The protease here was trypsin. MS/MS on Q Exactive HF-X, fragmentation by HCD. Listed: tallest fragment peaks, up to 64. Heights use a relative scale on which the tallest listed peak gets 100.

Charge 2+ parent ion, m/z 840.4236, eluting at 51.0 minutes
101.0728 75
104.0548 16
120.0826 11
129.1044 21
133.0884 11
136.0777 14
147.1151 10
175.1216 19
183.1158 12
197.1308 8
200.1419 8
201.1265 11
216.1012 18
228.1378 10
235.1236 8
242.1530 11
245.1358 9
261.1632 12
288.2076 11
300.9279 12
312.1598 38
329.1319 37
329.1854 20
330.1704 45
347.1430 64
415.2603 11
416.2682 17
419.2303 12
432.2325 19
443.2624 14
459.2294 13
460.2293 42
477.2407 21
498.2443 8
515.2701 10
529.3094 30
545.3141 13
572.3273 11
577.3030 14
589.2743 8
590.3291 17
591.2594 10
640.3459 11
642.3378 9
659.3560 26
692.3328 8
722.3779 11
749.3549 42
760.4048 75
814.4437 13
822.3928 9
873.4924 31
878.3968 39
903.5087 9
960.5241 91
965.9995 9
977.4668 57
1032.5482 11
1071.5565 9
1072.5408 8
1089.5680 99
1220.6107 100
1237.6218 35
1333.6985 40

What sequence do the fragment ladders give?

The precursor sits at m/z 840.4236 with charge 2+, so the neutral mass is 1678.833 Da.

y ladder, starting at 19.018 for water plus a proton, read from the C-terminus:
y1 175.1216: +156.1038 = R
y2 288.2076: +113.0860 = L/I
y3 416.2682: +128.0606 = Q
y4 545.3141: +129.0459 = E
y5 659.3560: +114.0419 = N
y6 760.4048: +101.0488 = T
y7 873.4924: +113.0876 = L/I
y8 960.5241: +87.0317 = S
y9 1089.5680: +129.0439 = E
y10 1220.6107: +131.0427 = M
y11 1333.6985: +113.0878 = L/I
Remainder from the last y ion to MH+: 346.14 = a gap (residues unknown)

The b ladder begins at 1.007 (a proton) and is read from the N-terminus:
b? 347.1430: +346.1357 = a gap (residues unknown)
b? 460.2293: +113.0863 = L/I

So far the sequence reads {346.1357}LMESLTNEQLR, with masses in place of the unread parts. L stands for leucine or isoleucine, which have the same mass.

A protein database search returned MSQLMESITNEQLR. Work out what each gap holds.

346.1357 Da is MSQ, whose residues add up to 346.131.
Calculated mass 1678.802 Da; observed 1678.833 Da.

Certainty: secure
Peak labels: y1 (175.1216), y2 (288.2076), y3 (416.2682), y4 (545.3141), y5 (659.3560), y6 (760.4048), y7 (873.4924), y8 (960.5241), y9 (1089.5680), y10 (1220.6107), y11 (1333.6985), b3 (347.1430), b4 (460.2293), y9-H2O (1071.5565), y9-NH3 (1072.5408), y12-H2O 2+ (722.3779), b3-H2O (329.1319), a4 (432.2325), int(SI-H2O) (183.1158), int(SI) (201.1265), int(SQ) (216.1012), int(QL) (242.1530), int(LM) (245.1358), int(ESI-H2O) (312.1598), int(SQL) (329.1854), int(ESI) (330.1704), imm. Q (101.0728), imm. M (104.0548)